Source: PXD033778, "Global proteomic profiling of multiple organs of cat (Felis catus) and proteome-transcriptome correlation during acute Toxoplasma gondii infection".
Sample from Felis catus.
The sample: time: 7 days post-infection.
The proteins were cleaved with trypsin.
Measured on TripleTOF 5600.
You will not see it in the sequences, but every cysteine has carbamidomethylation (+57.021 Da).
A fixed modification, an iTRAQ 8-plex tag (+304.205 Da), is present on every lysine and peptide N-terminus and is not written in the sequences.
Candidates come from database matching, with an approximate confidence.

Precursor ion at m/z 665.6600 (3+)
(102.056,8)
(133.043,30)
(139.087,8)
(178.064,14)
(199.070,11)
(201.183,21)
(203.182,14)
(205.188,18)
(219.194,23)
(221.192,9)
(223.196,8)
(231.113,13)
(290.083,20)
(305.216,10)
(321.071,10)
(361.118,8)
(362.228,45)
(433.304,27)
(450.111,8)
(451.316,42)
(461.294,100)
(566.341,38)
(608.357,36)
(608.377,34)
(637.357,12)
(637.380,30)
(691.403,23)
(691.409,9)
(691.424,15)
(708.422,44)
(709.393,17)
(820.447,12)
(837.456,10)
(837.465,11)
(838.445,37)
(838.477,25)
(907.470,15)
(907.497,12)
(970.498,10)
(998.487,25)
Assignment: GVFTECCEAADK - 0.99
Mods: only the fixed ones
Molecular formula: C70[13C]14H135N21[15N]2O28S2
Theoretical neutral mass: 1993.9699 Da
Precursor mass error: -5.9 ppm
Matched intensity: 62%
Bond coverage: 10 of 11
From protein: Albumin (ALB, P49064)
Labelled peaks:
(102.056,8) [?]
(133.043,30) [C(cam) immonium]
(139.087,8) [?]
(178.064,14) [?]
(199.070,11) [?]
(201.183,21) [?]
(203.182,14) [?]
(205.188,18) [?]
(219.194,23) [?]
(221.192,9) [?]
(223.196,8) [?]
(231.113,13) [?]
(290.083,20) [?]
(305.216,10) [?]
(321.071,10) [?]
(361.118,8) [internal-CEA]
(362.228,45) [b1]
(433.304,27) [a2]
(450.111,8) [internal-ECC]
(451.316,42) [y1]
(461.294,100) [b2]
(566.341,38) [y2]
(608.357,36) [?]
(608.377,34) [b3]
(637.357,12) [?]
(637.380,30) [y3]
(691.403,23) [y4-NH3]
(691.409,9) [b4-H2O]
(691.424,15) [?]
(708.422,44) [y4]
(709.393,17) [?]
(820.447,12) [b5-H2O]
(837.456,10) [?]
(837.465,11) [y5]
(838.445,37) [b5]
(838.477,25) [?]
(907.470,15) [?]
(907.497,12) [?]
(970.498,10) [a6]
(998.487,25) [b6]